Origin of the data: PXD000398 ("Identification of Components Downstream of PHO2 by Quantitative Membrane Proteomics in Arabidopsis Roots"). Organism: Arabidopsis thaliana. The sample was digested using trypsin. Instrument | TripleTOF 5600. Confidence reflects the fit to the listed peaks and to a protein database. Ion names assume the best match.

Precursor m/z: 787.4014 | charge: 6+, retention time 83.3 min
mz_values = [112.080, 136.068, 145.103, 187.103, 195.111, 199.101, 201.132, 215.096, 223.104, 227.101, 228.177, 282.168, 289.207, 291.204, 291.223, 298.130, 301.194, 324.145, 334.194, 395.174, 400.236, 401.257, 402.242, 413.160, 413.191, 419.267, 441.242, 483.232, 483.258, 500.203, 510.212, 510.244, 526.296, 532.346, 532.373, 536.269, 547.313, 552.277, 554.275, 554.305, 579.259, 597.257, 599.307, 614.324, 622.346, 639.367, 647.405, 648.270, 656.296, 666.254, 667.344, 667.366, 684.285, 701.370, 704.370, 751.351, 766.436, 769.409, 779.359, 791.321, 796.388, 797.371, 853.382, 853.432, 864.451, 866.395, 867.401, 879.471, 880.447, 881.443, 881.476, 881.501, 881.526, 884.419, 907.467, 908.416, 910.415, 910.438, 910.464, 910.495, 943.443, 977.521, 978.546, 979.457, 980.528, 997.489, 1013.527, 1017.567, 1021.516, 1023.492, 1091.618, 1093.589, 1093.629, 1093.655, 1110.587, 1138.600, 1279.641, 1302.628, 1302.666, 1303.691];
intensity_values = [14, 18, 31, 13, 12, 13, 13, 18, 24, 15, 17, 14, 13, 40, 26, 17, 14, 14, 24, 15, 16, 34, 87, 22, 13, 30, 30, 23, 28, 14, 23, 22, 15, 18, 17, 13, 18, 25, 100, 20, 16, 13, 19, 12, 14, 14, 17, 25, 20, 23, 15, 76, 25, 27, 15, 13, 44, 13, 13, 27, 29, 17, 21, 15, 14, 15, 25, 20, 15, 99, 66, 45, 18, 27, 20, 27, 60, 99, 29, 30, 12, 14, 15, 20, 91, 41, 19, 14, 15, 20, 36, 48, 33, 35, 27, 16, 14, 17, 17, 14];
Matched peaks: 419.267 is y2 +QK(itraq4), 796.388 is y5 +C(mmts)DI, 910.415 is y7 +GG, 1023.492 is y8 +I, 282.168 is b1 +(itraq4)-H, 554.275 is b4 +SNA, 667.366 is b5 +L, 766.436 is b6 +V, 881.476 is b7 +D, 980.528 is b8 +V, 1093.629 is b9 +L, 547.313 is b9^2+, 402.242 is y2-NH3, 779.359 is y5-NH3, 536.269 is b4-H2O, 880.447 is b16-NH3^2+, 1093.589 is b20-NH3^2+, 639.367 is a5, 500.203 is int(PEADS), 614.324 is int(EK(itraq4)PD)
Proposed sequence: (itraq4)-HSNALVDVLPPEADSSISLLSQSEK(itraq4)PDVSYNDIGGC(mmts)DIQK(itraq4), probability 0.90
Formula: C194[13C]9H328N51[15N]3O70S2; Mass error: +4.8 ppm; Cleavages seen: 11 of 39; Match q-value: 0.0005; Neutral mass: 4718.365 Da; Residues whose order the peaks leave open: S2-A4, P10-D32, C36-I38, Q39-K40